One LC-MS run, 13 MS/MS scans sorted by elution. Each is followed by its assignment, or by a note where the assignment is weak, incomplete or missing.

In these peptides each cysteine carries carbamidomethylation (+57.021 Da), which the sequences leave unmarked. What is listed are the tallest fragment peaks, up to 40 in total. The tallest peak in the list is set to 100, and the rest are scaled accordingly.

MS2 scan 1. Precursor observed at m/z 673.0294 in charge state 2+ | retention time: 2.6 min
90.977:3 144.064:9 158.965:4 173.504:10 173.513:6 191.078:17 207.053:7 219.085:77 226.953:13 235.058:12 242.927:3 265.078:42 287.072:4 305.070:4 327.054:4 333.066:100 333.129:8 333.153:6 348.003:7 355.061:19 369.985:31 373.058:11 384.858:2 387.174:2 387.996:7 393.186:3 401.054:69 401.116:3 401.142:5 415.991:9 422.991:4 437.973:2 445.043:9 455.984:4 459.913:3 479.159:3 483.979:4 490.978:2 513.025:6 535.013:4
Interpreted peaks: none made
Candidate: unknown

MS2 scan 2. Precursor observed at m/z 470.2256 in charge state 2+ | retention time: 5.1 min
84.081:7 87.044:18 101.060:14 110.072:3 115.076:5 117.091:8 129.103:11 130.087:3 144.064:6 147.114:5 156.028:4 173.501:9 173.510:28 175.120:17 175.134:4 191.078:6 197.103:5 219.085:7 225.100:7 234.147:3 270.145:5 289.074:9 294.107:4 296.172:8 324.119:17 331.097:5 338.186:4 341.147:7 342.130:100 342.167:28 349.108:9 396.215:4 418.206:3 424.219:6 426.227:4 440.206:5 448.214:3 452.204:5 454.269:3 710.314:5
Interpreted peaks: 147.114: y1, 129.103: y1-H2O, 130.087: y1-NH3, 84.081: imm. K-NH3
Candidate: QVFGSCGGK, 0.40

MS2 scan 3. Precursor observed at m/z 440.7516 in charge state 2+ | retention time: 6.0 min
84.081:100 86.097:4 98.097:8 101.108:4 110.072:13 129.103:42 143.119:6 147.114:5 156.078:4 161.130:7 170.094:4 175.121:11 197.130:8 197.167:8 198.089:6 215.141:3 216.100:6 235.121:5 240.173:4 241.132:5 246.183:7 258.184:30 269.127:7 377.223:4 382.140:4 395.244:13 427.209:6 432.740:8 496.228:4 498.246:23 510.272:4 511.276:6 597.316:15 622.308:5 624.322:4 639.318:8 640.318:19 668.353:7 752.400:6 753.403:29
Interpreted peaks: 175.121: y1, 639.318: y5, 752.400: y6, 101.108: a1, 84.081: imm. K-NH3, 86.097: imm. L/I
Candidate: KLVSDYR, 0.55

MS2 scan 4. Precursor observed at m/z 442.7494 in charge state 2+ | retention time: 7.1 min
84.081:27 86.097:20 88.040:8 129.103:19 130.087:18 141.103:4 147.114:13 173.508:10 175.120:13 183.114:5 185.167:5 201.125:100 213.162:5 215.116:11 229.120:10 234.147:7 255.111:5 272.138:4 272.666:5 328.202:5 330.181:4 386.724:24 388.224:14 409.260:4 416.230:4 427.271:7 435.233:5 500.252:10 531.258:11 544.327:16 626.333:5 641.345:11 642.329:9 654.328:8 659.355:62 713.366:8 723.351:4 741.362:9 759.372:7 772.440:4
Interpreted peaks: none made
Candidate: no confident match

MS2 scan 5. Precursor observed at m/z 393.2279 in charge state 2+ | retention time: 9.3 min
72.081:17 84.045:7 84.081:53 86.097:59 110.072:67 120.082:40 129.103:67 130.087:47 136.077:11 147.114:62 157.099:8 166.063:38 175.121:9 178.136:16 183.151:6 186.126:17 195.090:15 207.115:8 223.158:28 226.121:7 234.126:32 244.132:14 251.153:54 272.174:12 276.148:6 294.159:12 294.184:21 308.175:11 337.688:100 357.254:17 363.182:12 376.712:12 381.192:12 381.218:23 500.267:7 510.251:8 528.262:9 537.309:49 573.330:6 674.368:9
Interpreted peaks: none made
Candidate: no peptide assigned

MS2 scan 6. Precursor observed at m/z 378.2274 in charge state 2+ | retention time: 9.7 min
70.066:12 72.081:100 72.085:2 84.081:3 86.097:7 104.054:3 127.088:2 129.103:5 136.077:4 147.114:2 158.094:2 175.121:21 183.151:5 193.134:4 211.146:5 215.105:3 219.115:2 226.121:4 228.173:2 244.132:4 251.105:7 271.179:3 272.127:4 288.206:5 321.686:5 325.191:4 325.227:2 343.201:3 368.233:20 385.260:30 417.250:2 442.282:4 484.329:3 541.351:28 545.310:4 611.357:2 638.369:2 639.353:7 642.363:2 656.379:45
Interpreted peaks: none made
Candidate: no reliable match

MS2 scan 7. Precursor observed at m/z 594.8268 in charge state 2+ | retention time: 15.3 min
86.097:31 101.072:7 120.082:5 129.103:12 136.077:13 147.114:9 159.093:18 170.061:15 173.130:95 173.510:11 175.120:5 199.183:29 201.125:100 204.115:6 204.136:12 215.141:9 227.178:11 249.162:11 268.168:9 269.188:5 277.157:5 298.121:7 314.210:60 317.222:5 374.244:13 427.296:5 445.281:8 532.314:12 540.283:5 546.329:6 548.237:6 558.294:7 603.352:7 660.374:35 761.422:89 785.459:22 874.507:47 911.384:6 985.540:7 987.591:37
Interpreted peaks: 147.114: y1, 546.329: y5, 874.507: y8, 129.103: y1-H2O, 985.540: y9-NH3, 298.121: b2-NH3, 86.097: imm. L/I, 101.072: imm. Q, 159.093: imm. W
Candidate: WQNTISNVVK, 0.90
Calculated mass: 1187.6299 Da
Bonds covered: 3 of 9

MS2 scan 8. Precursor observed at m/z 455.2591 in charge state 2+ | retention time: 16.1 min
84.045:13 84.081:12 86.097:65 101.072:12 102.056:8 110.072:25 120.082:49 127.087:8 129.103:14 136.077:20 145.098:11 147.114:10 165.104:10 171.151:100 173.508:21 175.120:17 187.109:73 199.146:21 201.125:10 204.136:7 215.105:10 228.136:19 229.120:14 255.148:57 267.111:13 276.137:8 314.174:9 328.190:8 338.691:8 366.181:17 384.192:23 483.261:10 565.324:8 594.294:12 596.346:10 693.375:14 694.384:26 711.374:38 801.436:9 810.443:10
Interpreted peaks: none made
Candidate: no reliable match

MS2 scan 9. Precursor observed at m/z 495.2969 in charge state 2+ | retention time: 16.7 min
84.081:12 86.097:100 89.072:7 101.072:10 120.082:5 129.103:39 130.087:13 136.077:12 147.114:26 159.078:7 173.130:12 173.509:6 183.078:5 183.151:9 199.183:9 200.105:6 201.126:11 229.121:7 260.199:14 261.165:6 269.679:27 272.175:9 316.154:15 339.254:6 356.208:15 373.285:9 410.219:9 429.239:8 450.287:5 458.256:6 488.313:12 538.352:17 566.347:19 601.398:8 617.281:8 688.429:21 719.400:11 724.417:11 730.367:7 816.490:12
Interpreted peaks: none made
Candidate: unknown

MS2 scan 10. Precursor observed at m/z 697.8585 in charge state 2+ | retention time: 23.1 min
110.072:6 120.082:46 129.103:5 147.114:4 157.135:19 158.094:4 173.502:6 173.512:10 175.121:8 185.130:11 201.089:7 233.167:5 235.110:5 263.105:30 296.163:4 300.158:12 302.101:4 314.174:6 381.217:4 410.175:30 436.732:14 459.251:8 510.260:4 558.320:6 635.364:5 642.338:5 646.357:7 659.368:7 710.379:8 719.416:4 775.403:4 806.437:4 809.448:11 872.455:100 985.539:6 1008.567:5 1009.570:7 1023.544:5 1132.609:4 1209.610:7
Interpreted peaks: 175.121: y1, 646.357: y5, 775.403: y6, 872.455: y7, 436.732: y7++, 985.539: y8, 1132.609: y9, 263.105: b2, 410.175: b3, 158.094: y1-NH3, 235.110: a2, 120.082: imm. F
Candidate: FDFLPETEQIR, 0.99
Calculated mass: 1393.6878 Da
Bonds covered: 6 of 10

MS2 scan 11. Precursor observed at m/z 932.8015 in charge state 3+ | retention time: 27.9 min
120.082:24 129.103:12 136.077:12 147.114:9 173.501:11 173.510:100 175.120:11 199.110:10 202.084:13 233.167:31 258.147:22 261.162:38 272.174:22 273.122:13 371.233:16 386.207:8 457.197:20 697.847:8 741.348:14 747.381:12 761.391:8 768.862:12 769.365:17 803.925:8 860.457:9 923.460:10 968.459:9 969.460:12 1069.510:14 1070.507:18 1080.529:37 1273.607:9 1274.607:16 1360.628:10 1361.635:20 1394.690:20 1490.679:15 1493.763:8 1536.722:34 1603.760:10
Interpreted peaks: none made
Candidate: not identified

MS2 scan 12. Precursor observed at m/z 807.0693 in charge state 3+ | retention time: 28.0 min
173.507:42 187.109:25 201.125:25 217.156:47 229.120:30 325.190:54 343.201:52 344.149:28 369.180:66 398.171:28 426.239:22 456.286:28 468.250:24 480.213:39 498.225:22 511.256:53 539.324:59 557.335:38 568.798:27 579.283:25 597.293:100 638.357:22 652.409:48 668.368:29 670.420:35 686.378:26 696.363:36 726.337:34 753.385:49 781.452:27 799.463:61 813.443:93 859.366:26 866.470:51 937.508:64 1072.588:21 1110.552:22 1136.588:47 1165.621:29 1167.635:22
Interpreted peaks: none made
Candidate: unassigned

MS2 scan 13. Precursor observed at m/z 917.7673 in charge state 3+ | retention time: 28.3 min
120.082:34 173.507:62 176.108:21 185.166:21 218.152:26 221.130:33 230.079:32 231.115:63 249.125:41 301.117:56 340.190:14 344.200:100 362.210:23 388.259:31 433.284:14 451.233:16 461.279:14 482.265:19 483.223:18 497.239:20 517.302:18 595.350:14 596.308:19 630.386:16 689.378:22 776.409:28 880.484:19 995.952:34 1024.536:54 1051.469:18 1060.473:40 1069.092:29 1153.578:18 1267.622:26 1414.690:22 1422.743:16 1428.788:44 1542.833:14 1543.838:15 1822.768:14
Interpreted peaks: none made
Candidate: unknown
Seems to contain ions of: NDAITVPEIAALNPDTLLISPGPGHPK/3 at m/z 917.50, with 230.079: b2, 301.117: b3, 689.378: y7, 776.409: y8, 1024.536: b10, 1428.788: y14, 1542.833: y15

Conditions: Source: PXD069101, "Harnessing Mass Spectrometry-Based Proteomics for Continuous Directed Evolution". Sample: Saccharomyces cerevisiae. Recorded for this sample: method: nano C18 LC, Orbitrap Fusion DDA, label-free. Digestion was done with trypsin. Fragmentation = HCD.